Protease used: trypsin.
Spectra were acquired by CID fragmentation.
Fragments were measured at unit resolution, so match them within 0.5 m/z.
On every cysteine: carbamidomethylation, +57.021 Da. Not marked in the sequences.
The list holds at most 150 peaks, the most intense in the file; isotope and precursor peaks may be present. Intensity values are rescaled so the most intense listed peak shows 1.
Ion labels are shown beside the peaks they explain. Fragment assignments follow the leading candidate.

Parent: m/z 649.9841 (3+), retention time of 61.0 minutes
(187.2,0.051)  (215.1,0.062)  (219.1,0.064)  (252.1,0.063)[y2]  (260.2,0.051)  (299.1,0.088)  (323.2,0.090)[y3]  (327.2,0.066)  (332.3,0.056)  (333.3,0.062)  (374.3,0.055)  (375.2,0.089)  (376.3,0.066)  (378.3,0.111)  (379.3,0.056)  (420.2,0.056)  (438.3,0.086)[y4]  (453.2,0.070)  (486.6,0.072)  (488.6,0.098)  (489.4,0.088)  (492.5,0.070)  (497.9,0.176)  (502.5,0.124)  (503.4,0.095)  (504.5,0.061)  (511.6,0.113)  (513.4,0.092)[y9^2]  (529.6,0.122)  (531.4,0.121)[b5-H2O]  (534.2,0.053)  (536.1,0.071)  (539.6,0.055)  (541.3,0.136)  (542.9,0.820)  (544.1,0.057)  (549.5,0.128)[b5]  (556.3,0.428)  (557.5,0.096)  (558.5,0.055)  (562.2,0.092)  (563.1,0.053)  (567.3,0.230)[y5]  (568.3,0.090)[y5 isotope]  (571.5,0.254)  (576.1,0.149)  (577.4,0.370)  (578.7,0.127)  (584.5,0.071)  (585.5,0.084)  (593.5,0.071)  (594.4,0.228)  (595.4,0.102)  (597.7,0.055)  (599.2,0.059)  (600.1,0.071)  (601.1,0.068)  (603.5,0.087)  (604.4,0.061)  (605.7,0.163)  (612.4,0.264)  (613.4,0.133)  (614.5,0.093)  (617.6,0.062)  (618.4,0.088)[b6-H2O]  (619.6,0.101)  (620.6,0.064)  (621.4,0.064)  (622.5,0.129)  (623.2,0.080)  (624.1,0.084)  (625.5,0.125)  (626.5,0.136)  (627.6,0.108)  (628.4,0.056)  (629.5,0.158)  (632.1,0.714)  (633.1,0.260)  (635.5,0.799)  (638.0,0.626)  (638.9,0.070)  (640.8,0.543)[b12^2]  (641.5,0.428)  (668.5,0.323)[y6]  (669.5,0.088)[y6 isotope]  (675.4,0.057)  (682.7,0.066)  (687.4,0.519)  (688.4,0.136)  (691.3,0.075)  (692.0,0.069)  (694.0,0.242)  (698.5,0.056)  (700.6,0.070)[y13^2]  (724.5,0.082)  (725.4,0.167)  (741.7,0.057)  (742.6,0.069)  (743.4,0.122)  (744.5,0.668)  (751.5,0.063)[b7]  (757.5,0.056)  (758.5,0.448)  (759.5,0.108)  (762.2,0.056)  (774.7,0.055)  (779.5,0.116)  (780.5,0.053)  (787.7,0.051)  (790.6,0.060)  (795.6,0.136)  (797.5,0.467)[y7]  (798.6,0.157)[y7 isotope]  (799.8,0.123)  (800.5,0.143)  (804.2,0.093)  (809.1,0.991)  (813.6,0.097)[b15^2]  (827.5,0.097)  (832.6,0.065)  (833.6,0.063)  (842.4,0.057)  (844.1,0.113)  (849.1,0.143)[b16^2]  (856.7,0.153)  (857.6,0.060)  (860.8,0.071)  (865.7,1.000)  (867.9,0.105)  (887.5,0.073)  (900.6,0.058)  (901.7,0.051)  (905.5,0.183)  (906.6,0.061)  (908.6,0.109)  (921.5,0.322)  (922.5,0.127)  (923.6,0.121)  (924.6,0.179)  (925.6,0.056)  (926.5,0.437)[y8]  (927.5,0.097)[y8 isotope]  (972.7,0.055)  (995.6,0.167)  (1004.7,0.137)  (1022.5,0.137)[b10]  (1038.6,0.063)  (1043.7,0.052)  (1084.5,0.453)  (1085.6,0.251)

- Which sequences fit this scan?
    EK(+8.01)LGISDGDVEETEDAPK(+8.01) - 99%